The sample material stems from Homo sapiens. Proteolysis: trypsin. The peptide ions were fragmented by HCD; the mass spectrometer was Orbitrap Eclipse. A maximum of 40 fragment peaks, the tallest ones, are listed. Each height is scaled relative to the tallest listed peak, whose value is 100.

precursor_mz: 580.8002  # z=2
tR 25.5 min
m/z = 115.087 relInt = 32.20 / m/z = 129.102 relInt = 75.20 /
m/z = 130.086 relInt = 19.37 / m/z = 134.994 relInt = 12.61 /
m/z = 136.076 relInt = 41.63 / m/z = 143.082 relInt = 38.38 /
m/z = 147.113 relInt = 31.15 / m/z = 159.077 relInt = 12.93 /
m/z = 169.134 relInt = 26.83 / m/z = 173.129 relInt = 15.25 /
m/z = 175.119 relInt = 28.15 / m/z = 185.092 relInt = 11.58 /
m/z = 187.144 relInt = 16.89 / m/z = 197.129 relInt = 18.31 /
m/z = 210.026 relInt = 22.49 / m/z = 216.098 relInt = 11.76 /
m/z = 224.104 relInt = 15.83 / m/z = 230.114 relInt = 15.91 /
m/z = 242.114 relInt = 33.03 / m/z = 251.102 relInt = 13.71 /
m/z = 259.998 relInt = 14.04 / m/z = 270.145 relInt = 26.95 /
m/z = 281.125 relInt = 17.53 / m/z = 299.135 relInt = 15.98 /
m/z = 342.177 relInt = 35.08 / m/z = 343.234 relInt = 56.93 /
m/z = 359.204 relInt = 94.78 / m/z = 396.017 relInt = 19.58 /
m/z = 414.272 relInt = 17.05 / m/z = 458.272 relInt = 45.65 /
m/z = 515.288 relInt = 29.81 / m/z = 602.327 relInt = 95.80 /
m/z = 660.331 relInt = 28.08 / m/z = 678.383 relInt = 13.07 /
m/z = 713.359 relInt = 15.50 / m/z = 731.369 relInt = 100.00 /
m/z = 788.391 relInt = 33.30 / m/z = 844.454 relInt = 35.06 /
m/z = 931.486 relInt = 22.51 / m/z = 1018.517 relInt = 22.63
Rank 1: [Carbamidomethyl]-ASTLESGVPSR, probability 0.75
Assigned peaks: 169.134 internal-VP-CO | 175.119 y1+ | 185.092 internal-PS | 197.129 internal-VP | 216.098 b2+ | 299.135 b3-H2O+ | 342.177 y3-NH3+ | 359.204 y3+ | 458.272 y4+ | 602.327 y6+ | 713.359 y7-H2O+ | 731.369 y7+ | 844.454 y8+